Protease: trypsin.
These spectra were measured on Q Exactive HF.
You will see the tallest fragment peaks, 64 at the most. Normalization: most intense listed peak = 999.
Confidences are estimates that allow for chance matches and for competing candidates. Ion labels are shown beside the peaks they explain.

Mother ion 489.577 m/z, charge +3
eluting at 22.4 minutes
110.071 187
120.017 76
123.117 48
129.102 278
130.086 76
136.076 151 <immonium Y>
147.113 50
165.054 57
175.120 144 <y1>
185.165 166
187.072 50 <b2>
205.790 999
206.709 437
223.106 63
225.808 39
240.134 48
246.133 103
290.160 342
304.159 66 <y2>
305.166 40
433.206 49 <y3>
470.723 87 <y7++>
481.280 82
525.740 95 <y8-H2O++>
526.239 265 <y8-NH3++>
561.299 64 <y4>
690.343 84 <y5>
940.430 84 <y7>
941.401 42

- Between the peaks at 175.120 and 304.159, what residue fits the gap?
  A gap of 129.039 fits glutamate (E), residue mass 129.043.

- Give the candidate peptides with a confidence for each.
  EGVLQSYEKEER
Chance of being right: 0.99

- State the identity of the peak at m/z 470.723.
  That's y7++ at m/z 470.723, in other words the last 7 residues (SYEKEER), charge 2+.

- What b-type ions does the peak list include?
  b2.

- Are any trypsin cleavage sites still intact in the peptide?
  The sequence shows 1: after K9.